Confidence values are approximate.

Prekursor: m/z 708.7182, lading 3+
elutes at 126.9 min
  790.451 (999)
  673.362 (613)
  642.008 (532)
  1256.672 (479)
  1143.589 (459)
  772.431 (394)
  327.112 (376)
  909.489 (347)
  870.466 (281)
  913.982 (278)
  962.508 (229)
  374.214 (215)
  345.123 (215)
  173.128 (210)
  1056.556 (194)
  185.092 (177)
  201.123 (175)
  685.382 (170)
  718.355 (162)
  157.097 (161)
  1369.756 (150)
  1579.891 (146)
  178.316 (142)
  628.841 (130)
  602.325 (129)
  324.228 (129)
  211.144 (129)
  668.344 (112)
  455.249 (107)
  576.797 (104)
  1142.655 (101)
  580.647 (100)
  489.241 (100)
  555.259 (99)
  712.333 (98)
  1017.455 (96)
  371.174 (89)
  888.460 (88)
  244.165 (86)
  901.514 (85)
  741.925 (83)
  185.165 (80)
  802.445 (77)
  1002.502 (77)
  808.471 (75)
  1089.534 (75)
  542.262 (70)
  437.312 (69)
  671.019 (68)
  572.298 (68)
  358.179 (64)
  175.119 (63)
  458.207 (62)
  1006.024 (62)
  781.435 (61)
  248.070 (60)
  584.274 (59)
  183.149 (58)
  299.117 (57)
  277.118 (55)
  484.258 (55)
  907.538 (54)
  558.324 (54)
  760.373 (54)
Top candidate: ISPSC[+57.0215]PLILSFHVALDQAR (0.90)
Matched intensity: 81%; Cleavages seen: 17 of 18; Measured neutral mass: 2123.133 Da; Stretches of unproven order: Q17-A18
Ions assigned:
| m/z | ion |
|---|---|
| 157.097 | internal-SP-CO |
| 173.128 | a2+ |
| 175.119 | y1+ |
| 183.149 | internal-PL-CO |
| 185.092 | internal-SP |
| 201.123 | b2+ |
| 211.144 | internal-PL |
| 248.070 | internal-SC[+57.0215] |
| 324.228 | internal-PLI |
| 327.112 | internal-PSC[+57.0215]-H2O |
| 345.123 | internal-PSC[+57.0215] |
| 371.174 | internal-C[+57.0215]PL |
| 374.214 | y3+ |
| 437.312 | internal-PLIL |
| 455.249 | y8++ |
| 458.207 | internal-SC[+57.0215]PL |
| 484.258 | internal-C[+57.0215]PLI |
| 489.241 | y4+ |
| 555.259 | internal-PSC[+57.0215]PL |
| 572.298 | y10++ |
| 602.325 | y5+ |
| 628.841 | y11++ |
| 642.008 | y17+++ |
| 668.344 | internal-PSC[+57.0215]PLI |
| 671.019 | y18+++ |
| 673.362 | y6+ |
| 685.382 | y12++ |
| 741.925 | y13++ |
| 772.431 | y7+ |
| 790.451 | y14++ |
| 870.466 | y15++ |
| 909.489 | y8+ |
| 913.982 | y16++ |
| 962.508 | y17++ |
| 1006.024 | y18++ |
| 1056.556 | y9+ |
| 1143.589 | y10+ |
| 1256.672 | y11+ |
| 1369.756 | y12+ |
| 1579.891 | y14+ |

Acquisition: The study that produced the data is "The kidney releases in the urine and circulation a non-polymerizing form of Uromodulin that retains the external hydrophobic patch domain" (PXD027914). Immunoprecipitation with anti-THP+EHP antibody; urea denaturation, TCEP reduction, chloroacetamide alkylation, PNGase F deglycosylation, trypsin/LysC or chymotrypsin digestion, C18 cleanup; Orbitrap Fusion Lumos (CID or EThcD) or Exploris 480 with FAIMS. The sample: organism: Homo sapiens; method: Orbitrap Fusion Lumos, trypsin digest, EThcD. Digestion: trypsin. Frag. method: HCD.